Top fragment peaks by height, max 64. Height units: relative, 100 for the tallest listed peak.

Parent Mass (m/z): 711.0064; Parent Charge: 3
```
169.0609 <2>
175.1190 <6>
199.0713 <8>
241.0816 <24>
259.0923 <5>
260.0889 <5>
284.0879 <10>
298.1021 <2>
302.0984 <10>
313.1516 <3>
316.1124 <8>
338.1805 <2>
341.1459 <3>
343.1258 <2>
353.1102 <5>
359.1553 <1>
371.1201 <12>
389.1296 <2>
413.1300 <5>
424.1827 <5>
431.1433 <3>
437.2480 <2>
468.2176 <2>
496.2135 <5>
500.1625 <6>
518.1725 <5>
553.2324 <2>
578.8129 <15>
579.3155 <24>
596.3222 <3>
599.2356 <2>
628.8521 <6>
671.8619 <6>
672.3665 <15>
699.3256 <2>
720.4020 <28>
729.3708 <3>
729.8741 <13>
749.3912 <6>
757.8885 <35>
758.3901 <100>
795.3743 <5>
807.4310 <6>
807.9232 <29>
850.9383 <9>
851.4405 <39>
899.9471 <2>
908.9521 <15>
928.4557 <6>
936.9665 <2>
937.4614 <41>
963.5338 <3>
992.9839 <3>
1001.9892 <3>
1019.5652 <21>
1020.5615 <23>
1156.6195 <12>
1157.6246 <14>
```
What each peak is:
* 175.1190 = y1
* 338.1805 = y2
* 437.2480 = y3
* 720.4020 = y6
* 1019.5652 = y8
* 1156.6195 = y9
* 578.8129 = y9++
* 671.8619 = y11++
* 729.3708 = y12++
* 757.8885 = y13++
* 807.4310 = y14++
* 850.9383 = y15++
* 936.9665 = y17++
* 259.0923 = b2
* 316.1124 = b3
* 431.1433 = b4
* 518.1725 = b5
* 899.9471 = y16-NH3++
* 928.4557 = y17-NH3++
* 992.9839 = y18-NH3++
* 241.0816 = b2-H2O
* 298.1021 = b3-H2O
* 413.1300 = b4-H2O
* 500.1625 = b5-H2O
* 599.2356 = b6-H2O
* 260.0889 = internal-GDS
* 284.0879 = internal-EGD-H2O
* 302.0984 = internal-EGD
* 359.1553 = internal-GDSV
* 389.1296 = internal-EGDS
* 1020.5615 = y8 isotope
* 1157.6246 = y9 isotope
Best match: [+42.0106]-SEGDSVGDSVHGK[+114.0429]PSVVYR
Confidence: 99%
Could also be: none
Protein: Protein RER1 (Rer1, Q9CQU3); Organism: Mus musculus; Observed mass: 2129.997 Da; Order not shown by the fragments: S1-E2, S9-V10, G12-K13, P14-V16

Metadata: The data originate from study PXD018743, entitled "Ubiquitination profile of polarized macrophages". The sample was sourced from Mus musculus. Recorded for this sample: material: macrophages; treatment: vehicle (PBS); extract: K-ε-GG ubiquitin remnant peptide enrichment. Cleavage enzyme: trypsin. Instrument = Q Exactive; fragmentation = HCD.